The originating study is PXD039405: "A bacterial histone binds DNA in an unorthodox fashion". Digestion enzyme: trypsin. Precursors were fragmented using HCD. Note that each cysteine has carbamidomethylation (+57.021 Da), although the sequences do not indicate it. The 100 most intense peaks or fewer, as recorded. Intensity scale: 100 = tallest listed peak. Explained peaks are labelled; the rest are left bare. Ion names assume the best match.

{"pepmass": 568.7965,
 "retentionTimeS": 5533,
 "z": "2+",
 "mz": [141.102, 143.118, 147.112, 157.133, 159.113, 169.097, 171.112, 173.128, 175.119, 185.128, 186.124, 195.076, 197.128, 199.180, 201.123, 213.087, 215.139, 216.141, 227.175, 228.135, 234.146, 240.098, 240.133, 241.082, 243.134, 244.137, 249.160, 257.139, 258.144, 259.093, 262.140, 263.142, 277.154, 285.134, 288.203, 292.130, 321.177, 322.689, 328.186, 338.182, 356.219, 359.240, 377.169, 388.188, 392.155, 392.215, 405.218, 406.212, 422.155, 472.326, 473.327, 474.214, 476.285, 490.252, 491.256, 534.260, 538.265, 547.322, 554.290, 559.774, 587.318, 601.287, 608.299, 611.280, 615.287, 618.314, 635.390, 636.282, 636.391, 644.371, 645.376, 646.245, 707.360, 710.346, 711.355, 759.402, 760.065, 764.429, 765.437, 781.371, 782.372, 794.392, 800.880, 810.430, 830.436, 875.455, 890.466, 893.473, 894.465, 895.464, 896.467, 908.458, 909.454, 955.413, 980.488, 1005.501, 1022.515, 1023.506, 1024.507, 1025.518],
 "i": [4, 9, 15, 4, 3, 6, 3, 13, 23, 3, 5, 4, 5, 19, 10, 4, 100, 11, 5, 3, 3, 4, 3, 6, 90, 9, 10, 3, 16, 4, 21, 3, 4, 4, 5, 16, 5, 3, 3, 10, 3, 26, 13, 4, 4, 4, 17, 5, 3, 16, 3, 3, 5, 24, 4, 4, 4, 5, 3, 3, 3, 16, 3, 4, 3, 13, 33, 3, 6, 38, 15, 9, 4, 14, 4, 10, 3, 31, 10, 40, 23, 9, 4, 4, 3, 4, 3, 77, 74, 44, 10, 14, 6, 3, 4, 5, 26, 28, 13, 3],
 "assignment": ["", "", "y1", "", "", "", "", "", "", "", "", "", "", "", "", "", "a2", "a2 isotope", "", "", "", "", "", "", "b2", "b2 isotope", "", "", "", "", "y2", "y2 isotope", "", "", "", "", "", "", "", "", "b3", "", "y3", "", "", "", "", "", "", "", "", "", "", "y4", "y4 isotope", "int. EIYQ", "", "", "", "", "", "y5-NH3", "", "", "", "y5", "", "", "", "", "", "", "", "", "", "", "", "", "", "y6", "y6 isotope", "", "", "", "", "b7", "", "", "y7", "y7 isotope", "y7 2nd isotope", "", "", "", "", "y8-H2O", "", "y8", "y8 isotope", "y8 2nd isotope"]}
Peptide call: IEIYQLDDK - 0.99
Chemical formula: C51H81N11O18
Share of listed intensity explained: 46%
Backbone bonds with an ion: 8 of 8
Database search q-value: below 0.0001
Taxon: Bdellovibrio bacteriovorus
Order not fixed by the main ion series: none